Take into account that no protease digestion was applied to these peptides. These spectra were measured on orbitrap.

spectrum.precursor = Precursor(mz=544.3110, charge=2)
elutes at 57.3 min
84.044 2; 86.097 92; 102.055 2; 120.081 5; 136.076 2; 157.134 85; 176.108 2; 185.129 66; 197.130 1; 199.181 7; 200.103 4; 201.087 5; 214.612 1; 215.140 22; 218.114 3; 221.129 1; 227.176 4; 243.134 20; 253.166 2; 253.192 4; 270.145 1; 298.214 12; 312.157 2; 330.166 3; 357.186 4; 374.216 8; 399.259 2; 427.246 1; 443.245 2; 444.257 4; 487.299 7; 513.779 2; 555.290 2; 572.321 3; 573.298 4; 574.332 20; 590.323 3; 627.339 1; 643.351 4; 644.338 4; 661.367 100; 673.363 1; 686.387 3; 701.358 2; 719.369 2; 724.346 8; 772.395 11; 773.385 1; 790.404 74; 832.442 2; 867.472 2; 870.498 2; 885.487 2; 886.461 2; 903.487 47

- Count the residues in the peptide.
  A total of 10 residues.

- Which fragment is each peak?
  - y6, 661.367
- immonium L/I, 86.097
- a2, 157.134
- y7, 790.404
- b2, 185.129
- y8, 903.487
- internal LE-CO, 215.140
- y5, 574.332
- internal LE, 243.134
- b3, 298.214
- y7-H2O, 772.395
- y3, 374.216
- y4, 487.299
- internal LL-CO, 199.181
- y2-NH3, 201.087
- y2-H2O, 200.103
- y6-H2O, 643.351
- internal SSLR, 444.257
- y3-NH3, 357.186
- internal LL, 227.176
- y6-NH3, 644.338
- y2, 218.114
- internal LES, 330.166
- y8-NH3, 886.461
- b8, 870.498
- y8-H2O, 885.487
- immonium E, 102.055
- y8-H2O^2+, 443.245
- internal LES-H2O, 312.157
- immonium E-H2O, 84.044
- y7-NH3, 773.385
- b8-NH3^2+, 427.246

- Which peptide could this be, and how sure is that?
  1. ALLESSLRQA [0.99]

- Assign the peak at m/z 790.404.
  The m/z 790.404 peak is y7, meaning the last 7 residues (ESSLRQA), charge 1+.

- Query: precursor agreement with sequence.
  We calculate m/z 544.3089, so the error is +3.8 ppm.

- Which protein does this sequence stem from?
  G1/S-specific cyclin-D1 (CCND1, P24385), residues 253 to 262.

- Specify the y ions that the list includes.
  y2, y3, y4, y5, y6, y7 and y8.